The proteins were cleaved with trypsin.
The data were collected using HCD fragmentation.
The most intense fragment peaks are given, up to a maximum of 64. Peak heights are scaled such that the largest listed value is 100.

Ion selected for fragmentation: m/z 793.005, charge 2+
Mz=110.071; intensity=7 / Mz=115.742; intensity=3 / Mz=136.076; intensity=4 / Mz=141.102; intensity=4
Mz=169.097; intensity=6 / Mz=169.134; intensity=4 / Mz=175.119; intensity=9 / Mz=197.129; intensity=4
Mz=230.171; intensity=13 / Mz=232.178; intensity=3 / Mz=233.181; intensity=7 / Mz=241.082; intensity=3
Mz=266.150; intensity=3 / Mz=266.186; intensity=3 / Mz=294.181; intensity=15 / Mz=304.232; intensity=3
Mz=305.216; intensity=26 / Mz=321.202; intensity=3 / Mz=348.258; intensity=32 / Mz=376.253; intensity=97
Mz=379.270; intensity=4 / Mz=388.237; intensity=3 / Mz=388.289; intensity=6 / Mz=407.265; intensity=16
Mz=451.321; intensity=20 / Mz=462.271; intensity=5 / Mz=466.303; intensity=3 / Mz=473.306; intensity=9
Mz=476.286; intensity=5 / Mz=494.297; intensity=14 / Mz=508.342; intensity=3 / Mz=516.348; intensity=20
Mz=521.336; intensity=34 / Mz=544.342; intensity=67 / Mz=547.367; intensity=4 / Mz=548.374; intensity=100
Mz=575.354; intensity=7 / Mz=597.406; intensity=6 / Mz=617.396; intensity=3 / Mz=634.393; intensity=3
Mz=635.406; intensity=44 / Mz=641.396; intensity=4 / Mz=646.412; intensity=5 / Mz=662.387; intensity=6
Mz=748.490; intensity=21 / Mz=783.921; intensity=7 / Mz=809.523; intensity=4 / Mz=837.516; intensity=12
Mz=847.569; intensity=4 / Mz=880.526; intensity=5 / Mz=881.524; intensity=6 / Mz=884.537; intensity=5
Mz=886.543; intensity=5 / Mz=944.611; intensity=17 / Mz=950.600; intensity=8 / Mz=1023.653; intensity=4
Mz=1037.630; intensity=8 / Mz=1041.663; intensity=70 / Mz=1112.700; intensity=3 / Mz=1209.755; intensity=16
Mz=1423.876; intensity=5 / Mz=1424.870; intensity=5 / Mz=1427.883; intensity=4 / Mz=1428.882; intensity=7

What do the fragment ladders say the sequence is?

Precursor at m/z 793.005 and 2+, hence neutral mass 1583.995 Da.

The y ions, taken from the C-terminus, build up from water plus a proton (19.018):
y1 451.321: +432.303 = K(+304.21)
y2 548.374: +97.053 = P
y3 635.406: +87.032 = S
y4 748.490: +113.084 = L/I
y6 944.611: +196.121 = a gap consistent with P + V
y7 1041.663: +97.052 = P
y8 1112.700: +71.037 = A
y9 1209.755: +97.055 = P
Step from the final y ion to the whole peptide (MH+): 375.25 = A with the terminal +304.21

b series, N-terminal end first, starting from the mass of a proton (1.007):
b1 376.253: +375.246 = A with the terminal +304.21
b2 473.306: +97.053 = P
b3 544.342: +71.036 = A
b4 641.396: +97.054 = P
b6 837.516: +196.120 = a gap consistent with P + V
b7 950.600: +113.084 = L/I
b8 1037.630: +87.030 = S
Step from the final b ion to the whole peptide (MH+ - H2O): 529.36 = a gap consistent with K(+304.21) + P

Putting the steps together: (tmtpro)-APAP[gap 196.120]LSPK(tmtpro). This is not a full sequence. Leu and Ile weigh the same, so both are written L.

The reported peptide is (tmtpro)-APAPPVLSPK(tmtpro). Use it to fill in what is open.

Gap 196.120 -> PV (196.121)
Its calculated mass is 1583.990 Da, and the precursor gives 1583.995.

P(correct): 0.99
Fragment ions:
548.374: y2+
376.253: b1+
1041.663: y7+
544.342: b3+
635.406: y3+
521.336: y7++
348.258: a1+
305.216: cleaved tag
748.490: y4+
516.348: a3+
451.321: y1+
944.611: y6+
407.265: int(PPVL)
1209.755: y9+
294.181: int(PPV)
494.297: int(PPVLS)
837.516: b6+
473.306: b2+
950.600: b7+
1037.630: b8+
575.354: int(PAPPVL)
169.097: int(PA)
462.271: int(PAPPV)
1023.653: y7-H2O+
169.134: int(PV-CO)
809.523: a6+
641.396: b4+
197.129: int(PV)
141.102: int(PA-CO)
617.396: y3-H2O+
1112.700: y8+
266.150: int(PAP)